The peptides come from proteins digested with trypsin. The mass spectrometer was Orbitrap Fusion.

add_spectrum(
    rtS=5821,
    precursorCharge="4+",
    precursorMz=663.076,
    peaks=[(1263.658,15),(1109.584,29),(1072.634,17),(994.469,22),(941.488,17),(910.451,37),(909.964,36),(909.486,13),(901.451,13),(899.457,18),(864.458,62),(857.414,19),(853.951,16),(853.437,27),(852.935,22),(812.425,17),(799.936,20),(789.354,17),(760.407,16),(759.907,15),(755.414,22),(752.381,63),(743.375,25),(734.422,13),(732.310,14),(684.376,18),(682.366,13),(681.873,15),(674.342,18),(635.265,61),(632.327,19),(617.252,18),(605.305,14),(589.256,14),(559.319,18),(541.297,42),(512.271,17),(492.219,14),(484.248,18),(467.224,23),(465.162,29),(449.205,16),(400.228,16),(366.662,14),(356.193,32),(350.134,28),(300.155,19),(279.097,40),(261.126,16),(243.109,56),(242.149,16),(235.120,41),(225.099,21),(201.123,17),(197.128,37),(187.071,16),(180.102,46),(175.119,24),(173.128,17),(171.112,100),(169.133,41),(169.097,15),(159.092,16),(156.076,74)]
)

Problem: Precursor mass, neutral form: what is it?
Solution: 2648.275 Da, obtained as 4 × (m/z − 1.00728).

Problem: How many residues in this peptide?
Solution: The peptide is 25 residues long.

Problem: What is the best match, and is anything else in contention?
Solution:
* VAYDADPVSLDPHEQLSGGTLQLSH - 0.99

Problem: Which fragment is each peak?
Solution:
156.076	y1
243.109	y2
356.193	y3
484.248	y4
812.425	y8
899.457	y9
752.381	y14^2+
171.112	b2
449.205	b4
635.265	b6
225.099	y2-H2O
467.224	y4-NH3
743.375	y14-H2O^2+
617.252	b6-H2O
350.134	internal-AYD
465.162	internal-YDAD
492.219	internal-PHEQ
512.271	internal-PVSLD
605.305	internal-PHEQL